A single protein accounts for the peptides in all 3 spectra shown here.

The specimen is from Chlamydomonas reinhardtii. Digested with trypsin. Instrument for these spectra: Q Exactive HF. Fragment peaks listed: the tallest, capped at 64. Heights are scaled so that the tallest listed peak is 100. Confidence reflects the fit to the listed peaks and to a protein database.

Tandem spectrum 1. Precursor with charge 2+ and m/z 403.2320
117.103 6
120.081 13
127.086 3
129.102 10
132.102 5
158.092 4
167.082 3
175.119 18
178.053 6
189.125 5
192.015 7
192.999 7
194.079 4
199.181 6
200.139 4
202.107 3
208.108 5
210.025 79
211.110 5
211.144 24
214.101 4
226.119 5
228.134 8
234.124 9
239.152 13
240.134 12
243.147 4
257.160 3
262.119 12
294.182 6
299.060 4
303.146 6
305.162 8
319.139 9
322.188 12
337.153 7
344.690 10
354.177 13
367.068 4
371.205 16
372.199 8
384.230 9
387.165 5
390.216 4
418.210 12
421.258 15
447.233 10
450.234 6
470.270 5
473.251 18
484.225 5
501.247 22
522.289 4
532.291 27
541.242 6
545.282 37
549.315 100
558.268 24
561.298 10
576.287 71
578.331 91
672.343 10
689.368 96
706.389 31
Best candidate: VQKNFGL (0.99)
Identified fragments:
ion	m/z
Imm-F	120.08
y1	132.10
y2	189.13
a2	200.14
b2-NH3	211.11
b2	228.13
int NFG	319.14
int QKN	371.21
int KNF	390.22
int KNFG	447.23
y4	450.23
b4	470.27
y5-NH3	561.30
y5	578.33
y6-NH3	689.37
y6	706.39

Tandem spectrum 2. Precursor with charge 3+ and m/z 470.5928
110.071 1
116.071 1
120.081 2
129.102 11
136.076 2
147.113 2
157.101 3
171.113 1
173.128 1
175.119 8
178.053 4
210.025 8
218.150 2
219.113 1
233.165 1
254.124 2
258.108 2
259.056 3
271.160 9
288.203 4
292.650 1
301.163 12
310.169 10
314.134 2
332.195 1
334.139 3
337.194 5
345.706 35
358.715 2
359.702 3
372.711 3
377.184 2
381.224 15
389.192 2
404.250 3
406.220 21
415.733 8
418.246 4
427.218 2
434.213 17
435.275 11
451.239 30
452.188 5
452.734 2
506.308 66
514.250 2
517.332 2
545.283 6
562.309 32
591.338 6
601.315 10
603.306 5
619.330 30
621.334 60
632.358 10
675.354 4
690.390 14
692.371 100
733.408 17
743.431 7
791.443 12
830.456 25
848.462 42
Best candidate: RNYKGVADAFIR (0.99)
Identified fragments:
ion	m/z
Imm-F	120.08
Imm-Y	136.08
int VA	171.11
y1	175.12
int AF	219.11
b2-NH3	254.12
int ADA	258.11
y2	288.20
b5-H2O^2	301.16
b5^2	310.17
int AFI	332.20
int DAF	334.14
b6^2	359.70
a3	406.22
y8-H2O^2	415.73
y3-NH3	418.25
b3	434.21
y3	435.28
b8^2	452.73
y4	506.31
b4-NH3	545.28
b4	562.31
a5	591.34
b5-H2O	601.32
b5	619.33
y5	621.33
y6	692.37
y7	791.44
y8-H2O	830.46
y8	848.46

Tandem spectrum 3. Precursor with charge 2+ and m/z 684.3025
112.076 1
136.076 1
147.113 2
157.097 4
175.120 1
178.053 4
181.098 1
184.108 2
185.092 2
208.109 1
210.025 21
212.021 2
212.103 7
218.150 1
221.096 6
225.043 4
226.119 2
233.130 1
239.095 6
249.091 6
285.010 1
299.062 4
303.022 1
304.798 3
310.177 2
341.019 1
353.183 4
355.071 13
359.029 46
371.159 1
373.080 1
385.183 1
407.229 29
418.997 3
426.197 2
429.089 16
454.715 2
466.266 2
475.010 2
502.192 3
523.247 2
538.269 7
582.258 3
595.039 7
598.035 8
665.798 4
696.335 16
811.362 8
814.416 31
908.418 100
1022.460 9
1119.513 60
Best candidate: M[Oxidation]TPNPDGTMPYK (0.99)
Identified fragments:
ion	m/z
Imm-Y	136.08
y1	147.11
int PN-CO	184.11
b2-CH4SO	185.09
int PN	212.10
a2	221.10
b2	249.09
y2	310.18
int PDGT	371.16
y3	407.23
y8^2	454.72
y4	538.27
y6	696.34
y7	811.36
y8	908.42
y9	1022.46
y10	1119.51

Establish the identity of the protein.
Mitochondrial substrate carrier protein (CHLRE_16g672650v5, A0A2K3CVN0).

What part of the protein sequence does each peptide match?
RNYKGVADAFIR (121-132), MTPNPDGTMPYK (212-223), VQKNFGL (269-275).

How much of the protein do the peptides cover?
Together they cover 31 out of 275 residues (11%).